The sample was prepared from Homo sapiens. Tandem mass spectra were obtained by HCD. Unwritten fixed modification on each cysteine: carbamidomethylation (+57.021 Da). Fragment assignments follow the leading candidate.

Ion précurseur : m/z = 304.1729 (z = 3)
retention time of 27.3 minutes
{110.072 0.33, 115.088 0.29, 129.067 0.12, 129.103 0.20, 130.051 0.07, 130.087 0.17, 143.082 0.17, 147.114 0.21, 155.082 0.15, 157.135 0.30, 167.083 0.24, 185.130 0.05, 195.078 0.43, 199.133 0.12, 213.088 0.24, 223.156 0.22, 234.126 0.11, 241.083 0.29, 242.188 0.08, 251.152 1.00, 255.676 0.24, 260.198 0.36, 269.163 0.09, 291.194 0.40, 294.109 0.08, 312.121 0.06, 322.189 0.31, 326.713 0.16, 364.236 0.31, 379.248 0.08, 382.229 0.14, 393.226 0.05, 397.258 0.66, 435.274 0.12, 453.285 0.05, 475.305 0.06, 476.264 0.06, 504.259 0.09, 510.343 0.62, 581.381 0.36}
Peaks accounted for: 110.072 (Imm-H), 115.088 (int AA-CO), 129.103 (y1-H2O), 130.087 (y1-NH3), 143.082 (int AA), 147.114 (y1), 157.135 (int AL-CO), 185.130 (int AL), 199.133 (y3(2+)), 223.156 (int LH-CO), 241.083 (b2-H2O), 242.188 (y2-H2O), 251.152 (int LH), 255.676 (y4(2+)), 260.198 (y2), 291.194 (y5(2+)), 312.121 (b3-H2O), 322.189 (int ALH), 326.713 (y6(2+)), 364.236 (int LHL), 379.248 (y3-H2O), 382.229 (y7-H2O(2+)), 393.226 (int AALH), 397.258 (y3), 435.274 (int ALHL), 510.343 (y4), 581.381 (y5)
Proposed peptides: {"EEAALHLK": "99%"}
Precursor error: +5.4 ppm
Matched intensity: 80%
Backbone bonds with an ion: 6 of 7
Species: Homo sapiens
Neutral mass: 909.497 Da